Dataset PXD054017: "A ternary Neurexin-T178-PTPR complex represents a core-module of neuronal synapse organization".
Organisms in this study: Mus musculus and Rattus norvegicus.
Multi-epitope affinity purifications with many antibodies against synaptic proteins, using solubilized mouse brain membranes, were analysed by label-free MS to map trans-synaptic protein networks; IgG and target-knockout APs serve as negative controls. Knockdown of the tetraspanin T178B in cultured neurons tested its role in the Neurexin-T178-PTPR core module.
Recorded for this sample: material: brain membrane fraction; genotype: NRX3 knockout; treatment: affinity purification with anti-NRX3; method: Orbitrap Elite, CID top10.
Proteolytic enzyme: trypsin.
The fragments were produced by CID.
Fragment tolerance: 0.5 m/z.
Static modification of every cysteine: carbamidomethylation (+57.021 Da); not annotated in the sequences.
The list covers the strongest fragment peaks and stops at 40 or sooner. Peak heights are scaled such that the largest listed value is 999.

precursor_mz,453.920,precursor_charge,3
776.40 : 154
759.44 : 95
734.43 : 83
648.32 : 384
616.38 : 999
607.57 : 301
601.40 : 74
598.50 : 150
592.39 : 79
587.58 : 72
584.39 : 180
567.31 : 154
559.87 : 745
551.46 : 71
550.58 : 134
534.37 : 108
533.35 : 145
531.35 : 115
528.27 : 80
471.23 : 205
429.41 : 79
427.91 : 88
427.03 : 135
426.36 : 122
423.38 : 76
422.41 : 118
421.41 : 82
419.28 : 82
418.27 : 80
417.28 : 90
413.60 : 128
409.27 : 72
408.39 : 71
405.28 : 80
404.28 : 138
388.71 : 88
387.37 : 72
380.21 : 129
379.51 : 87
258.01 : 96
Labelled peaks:
  404.28 y3 +KEK
  533.35 y4 +E
  648.32 y5 +D
  776.40 y6 +Q
  388.71 y6²⁺
  531.35 y9²⁺ +TAL
  559.87 y10²⁺ +G
  616.38 y11²⁺ +L
  471.23 b5
  584.39 b6 +L
  607.57 b11²⁺
  598.50 b11-H2O²⁺
Putative peptide: KLGTALQDEKEK - 99%
PTMs: none | Elemental formula: C58H102N16O21 | Matched intensity: 58% | Bond coverage: 9 of 11 | Neutral mass: 1358.738 Da | Residues whose order the peaks leave open: T4-A5, K10-E11